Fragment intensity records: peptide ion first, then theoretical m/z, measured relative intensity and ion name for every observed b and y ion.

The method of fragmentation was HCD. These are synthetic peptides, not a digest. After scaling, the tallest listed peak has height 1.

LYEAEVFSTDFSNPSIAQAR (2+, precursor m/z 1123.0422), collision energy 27
175.119 : 0.08 [y1]
246.156 : 0.12 [y2]
277.155 : 0.21 [b2]
374.215 : 0.15 [y3]
406.197 : 0.19 [b3]
445.252 : 0.46 [y4]
477.234 : 0.15 [b4]
606.277 : 0.32 [b5]
645.368 : 0.07 [y6]
705.345 : 0.36 [b6]
742.421 : 1.00 [y7]
852.414 : 0.15 [b7]
856.464 : 0.33 [y8]
939.446 : 0.05 [b8]
943.496 : 0.43 [y9]
1090.564 : 0.34 [y10]
1155.520 : 0.05 [b10]
1205.591 : 0.39 [y11]
1302.589 : 0.03 [b11]
1306.639 : 0.40 [y12]
1389.621 : 0.01 [b12]
1393.671 : 0.84 [y13]
1503.664 : 0.03 [b13]
1540.739 : 0.98 [y14]
1639.807 : 0.28 [y15]
1768.850 : 0.09 [y16]
1839.887 : 0.03 [y17]

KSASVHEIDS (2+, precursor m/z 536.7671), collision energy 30
106.050 : 0.04 [y1]
216.134 : 0.06 [b2]
221.077 : 0.23 [y2]
287.171 : 0.02 [b3]
305.669 : 0.16 [b6++]
334.161 : 0.07 [y3]
370.190 : 1.00 [b7++]
374.203 : 0.01 [b4]
426.732 : 0.42 [b8++]
463.203 : 0.03 [y4]
473.272 : 0.09 [b5]
484.246 : 0.94 [b9++]
600.262 : 0.17 [y5]
610.331 : 0.18 [b6]
699.331 : 0.03 [y6]
739.373 : 0.28 [b7]
786.363 : 0.04 [y7]
852.457 : 0.09 [b8]
857.400 : 0.09 [y8]
944.432 : 0.23 [y9]
967.484 : 0.02 [b9]

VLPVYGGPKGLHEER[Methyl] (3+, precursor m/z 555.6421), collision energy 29
189.135 : 0.04 [y1]
213.160 : 0.09 [b2]
292.643 : 0.01 [y4++]
318.177 : 0.05 [y2]
447.220 : 0.02 [y3]
490.270 : 0.03 [y8++]
518.780 : 0.04 [y9++]
547.291 : 0.14 [y10++]
584.279 : 0.02 [y4]
628.823 : 0.67 [y11++]
678.357 : 0.17 [y12++]
726.883 : 1.00 [y13++]
754.384 : 0.04 [y6]
783.425 : 0.02 [y14++]
979.532 : 0.02 [y8]
1036.553 : 0.01 [y9]
1093.575 : 0.02 [y10]
1256.638 : 0.02 [y11]